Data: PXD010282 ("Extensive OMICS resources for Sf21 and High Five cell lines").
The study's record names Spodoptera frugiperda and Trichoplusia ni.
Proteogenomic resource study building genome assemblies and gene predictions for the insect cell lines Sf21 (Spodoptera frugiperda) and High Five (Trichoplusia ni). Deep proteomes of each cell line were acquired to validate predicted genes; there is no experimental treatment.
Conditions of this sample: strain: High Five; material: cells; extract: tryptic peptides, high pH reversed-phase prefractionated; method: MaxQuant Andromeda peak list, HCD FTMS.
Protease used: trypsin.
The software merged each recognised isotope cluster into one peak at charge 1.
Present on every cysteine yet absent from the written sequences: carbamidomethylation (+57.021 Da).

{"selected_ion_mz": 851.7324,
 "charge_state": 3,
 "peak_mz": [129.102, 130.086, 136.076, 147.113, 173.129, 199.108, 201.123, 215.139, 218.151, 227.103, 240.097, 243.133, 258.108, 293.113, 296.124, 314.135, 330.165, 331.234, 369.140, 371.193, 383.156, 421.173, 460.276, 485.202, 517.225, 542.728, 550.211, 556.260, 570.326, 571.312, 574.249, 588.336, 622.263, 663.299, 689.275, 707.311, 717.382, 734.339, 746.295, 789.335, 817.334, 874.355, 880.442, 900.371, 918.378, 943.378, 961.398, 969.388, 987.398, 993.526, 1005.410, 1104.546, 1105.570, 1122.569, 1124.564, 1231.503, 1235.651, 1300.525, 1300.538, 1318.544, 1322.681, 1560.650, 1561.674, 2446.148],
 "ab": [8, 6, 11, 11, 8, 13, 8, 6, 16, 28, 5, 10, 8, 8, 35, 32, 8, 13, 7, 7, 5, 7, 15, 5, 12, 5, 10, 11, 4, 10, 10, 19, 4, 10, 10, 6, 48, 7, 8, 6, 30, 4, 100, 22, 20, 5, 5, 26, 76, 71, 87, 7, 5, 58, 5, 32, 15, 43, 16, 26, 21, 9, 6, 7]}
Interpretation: FMTHGN[Deamidated]GATSPESLELYEQELAK - high, 98%
Mods: deamidation on N6 | Molecular formula: C111H169N27O40S | Theoretical neutral mass: 2552.1741 Da | Error: +0.5 ppm | Matched intensity: 89% | Bonds covered: 18 of 22
Peak assignments: 880.442 y7 | 1005.410 b10 | 987.398 b10-H2O | 993.526 y8 | 1122.569 y9 | 717.382 y6 | 1300.525 b13-H2O | 296.124 internal-SPE-H2O | 314.135 internal-SPE | 1231.503 b12 | 817.334 b8 | 227.103 internal-PE | 1318.544 b13 | 900.371 b9-H2O | 1322.681 y11 | 918.378 b9 | 588.336 y5 | 218.151 y2 | 1235.651 y10 | 460.276 y4 | 331.234 y3 | 199.108 internal-PE-CO | 517.225 b4 | 136.076 immonium Y | 147.113 y1 | 556.260 internal-PESLE | 243.133 internal-LE | 689.275 b6 | 574.249 b5 | 550.211 internal-YEQE | 571.312 y5-NH3 | 1560.650 b15 | 746.295 b7 | 293.113 internal-YE | 129.102 y1-H2O | 258.108 internal-EQ | 330.165 internal-ESL | 201.123 y2-NH3 | 1104.546 y9-H2O | 421.173 internal-YEQ | 371.193 internal-QEL | 130.086 y1-NH3 | 789.335 a8 | 215.139 internal-LE-CO | 707.311 b14-H2O 2+ | 542.728 b11-H2O 2+ | 240.097 internal-EQ-H2O | 570.326 y5-H2O